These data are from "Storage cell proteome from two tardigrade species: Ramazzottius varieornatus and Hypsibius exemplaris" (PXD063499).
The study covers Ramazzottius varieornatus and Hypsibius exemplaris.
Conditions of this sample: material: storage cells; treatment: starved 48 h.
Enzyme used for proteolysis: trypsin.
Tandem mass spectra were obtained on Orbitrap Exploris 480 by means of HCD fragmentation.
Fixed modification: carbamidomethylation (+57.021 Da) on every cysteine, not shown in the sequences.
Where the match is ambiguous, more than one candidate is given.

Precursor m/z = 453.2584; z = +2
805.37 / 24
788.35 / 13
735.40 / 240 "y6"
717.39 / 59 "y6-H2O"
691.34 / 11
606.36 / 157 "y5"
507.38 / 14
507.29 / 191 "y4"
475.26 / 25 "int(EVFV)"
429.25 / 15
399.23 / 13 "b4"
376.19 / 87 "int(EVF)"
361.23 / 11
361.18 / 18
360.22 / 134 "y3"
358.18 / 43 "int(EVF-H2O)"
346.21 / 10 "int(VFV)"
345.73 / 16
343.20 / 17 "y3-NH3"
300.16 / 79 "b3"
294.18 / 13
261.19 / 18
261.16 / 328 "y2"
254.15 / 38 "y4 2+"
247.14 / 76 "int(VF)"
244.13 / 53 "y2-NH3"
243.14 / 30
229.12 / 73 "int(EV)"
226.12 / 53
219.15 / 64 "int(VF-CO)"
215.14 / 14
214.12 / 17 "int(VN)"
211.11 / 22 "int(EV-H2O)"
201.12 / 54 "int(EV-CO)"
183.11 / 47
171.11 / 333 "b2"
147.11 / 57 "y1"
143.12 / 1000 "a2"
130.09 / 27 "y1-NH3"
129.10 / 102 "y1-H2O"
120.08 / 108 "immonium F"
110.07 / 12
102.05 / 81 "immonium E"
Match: GLEVFVNK
P(correct): 0.99
Could also be: none in contention
Modifications: none
Matched intensity: 92%
Cleavages seen: 6 of 7
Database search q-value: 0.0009
Observed mass: 904.502 Da
Stretches of unproven order: G1-L2